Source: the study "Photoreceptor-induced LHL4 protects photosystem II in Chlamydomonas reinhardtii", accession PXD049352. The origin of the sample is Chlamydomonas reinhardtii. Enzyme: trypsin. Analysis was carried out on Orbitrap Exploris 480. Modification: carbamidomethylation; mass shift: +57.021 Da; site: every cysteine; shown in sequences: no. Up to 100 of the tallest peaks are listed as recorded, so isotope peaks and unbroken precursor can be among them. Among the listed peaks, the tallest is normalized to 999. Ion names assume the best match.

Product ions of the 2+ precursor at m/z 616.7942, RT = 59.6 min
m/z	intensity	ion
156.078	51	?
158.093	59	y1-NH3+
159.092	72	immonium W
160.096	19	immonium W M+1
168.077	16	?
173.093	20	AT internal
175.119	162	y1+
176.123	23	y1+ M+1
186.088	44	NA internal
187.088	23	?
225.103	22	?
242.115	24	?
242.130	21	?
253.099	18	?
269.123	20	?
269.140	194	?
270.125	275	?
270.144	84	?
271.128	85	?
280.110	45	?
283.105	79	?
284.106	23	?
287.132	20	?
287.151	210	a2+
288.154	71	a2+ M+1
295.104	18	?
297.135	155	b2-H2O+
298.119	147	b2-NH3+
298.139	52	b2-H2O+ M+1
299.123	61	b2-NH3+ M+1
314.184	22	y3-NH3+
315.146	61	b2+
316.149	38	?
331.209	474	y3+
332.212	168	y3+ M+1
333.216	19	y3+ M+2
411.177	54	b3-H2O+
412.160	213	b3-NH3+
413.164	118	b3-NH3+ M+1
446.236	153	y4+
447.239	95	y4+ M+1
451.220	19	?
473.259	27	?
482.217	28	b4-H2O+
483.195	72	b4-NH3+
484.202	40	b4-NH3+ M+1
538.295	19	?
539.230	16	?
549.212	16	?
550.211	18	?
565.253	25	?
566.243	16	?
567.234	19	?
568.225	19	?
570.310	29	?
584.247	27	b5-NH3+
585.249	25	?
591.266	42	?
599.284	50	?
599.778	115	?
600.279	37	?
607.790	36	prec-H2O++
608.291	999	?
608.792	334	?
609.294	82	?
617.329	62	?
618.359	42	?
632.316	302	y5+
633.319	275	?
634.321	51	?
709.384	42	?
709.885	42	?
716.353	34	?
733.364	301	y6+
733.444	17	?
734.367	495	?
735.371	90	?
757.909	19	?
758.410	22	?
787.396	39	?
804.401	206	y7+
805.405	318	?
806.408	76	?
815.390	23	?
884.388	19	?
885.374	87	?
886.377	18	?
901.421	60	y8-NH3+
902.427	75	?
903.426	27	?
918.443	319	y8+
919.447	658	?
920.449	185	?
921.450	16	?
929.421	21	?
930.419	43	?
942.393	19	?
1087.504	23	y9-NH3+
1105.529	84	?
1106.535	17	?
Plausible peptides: {"QWNATWDGVR": "99%"}
Chemical formula: C55H77N17O16
Calculated monoisotopic mass: 1231.5734 Da
Mass error: +0.3 ppm
Explained intensity: 40%
Backbone bonds with an ion: 7 of 9
Measured neutral mass: 1231.574 Da
Stretches of unproven order: Q1-W2, G8-V9